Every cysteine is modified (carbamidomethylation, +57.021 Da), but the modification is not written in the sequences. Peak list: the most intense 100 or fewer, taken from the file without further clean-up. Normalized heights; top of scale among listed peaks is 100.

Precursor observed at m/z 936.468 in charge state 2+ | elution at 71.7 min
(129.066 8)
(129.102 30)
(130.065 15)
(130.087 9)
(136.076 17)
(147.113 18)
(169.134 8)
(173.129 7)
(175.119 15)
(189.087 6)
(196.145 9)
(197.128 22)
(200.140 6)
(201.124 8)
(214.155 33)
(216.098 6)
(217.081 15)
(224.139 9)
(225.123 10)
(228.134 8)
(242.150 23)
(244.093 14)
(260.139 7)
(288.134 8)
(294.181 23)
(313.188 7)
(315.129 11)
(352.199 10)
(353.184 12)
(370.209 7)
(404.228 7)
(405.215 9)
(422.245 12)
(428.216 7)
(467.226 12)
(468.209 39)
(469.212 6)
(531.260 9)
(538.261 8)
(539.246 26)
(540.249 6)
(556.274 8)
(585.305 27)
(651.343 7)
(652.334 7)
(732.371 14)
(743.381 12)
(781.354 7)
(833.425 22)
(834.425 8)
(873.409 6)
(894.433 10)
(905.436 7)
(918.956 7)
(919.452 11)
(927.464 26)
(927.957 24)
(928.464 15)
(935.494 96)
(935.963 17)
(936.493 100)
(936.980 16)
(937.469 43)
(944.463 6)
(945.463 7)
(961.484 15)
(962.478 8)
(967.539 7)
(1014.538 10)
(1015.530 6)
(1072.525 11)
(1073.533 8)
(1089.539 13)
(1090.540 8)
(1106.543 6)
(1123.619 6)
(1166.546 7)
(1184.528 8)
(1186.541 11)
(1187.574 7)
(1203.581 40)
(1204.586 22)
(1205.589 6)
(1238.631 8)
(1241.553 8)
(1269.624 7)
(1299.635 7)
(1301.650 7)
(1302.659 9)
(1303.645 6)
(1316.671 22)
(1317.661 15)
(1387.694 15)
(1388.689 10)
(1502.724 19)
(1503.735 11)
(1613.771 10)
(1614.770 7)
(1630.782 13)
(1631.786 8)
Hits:
- QIQDALNQQTFYQFK (0.99)
Calculated monoisotopic mass: 1870.9214 Da
Observed mass: 1870.921 Da
Order not fixed by the main ion series: Q1-I2
Explained peaks:
- 147.113: y1
- 294.181: y2
- 422.245: y3
- 585.305: y4
- 732.371: y5
- 833.425: y6
- 961.484: y7
- 1089.539: y8
- 1203.581: y9
- 1316.671: y10
- 1387.694: y11
- 1502.724: y12
- 1630.782: y13
- 242.150: b2
- 370.209: b3
- 556.274: b5
- 129.102: y1-H2O
- 130.087: y1-NH3
- 404.228: y3-H2O
- 405.215: y3-NH3
- 944.463: y7-NH3
- 1072.525: y8-NH3
- 1186.541: y9-NH3
- 1299.635: y10-NH3
- 1613.771: y13-NH3
- 224.139: b2-H2O
- 225.123: b2-NH3
- 352.199: b3-H2O
- 353.184: b3-NH3
- 467.226: b4-H2O
- 468.209: b4-NH3
- 538.261: b5-H2O
- 539.246: b5-NH3
- 651.343: b6-H2O
- 652.334: b6-NH3
- 894.433: b8-NH3
- 1269.624: b11-H2O
- 214.155: a2
- 927.464: p-H2O++
- 200.140: internal-LN-CO
- 216.098: internal-QD-CO
- 228.134: internal-LN
- 244.093: internal-QD
- 315.129: internal-QDA
- 428.216: internal-IQDA
- 540.249: internal-QTFY
- 136.076: imm. Y
- 469.212: b4-NH3 iso1
- 834.425: y6 iso1
- 945.463: y7-NH3 iso1
- 1073.533: y8-NH3 iso1
- 1090.540: y8 iso1
- 1204.586: y9 iso1
- 1205.589: y9 iso2
- 1388.689: y11 iso1
- 1503.735: y12 iso1
- 1614.770: y13-NH3 iso1
- 1631.786: y13 iso1

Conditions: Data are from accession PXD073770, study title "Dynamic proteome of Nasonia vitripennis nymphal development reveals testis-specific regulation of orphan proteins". This sample is of Nasonia vitripennis origin. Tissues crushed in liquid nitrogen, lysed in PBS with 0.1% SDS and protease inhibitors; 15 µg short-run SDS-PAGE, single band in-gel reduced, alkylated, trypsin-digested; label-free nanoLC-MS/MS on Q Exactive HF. Proteolysis: trypsin. The instrument used was Q Exactive HF.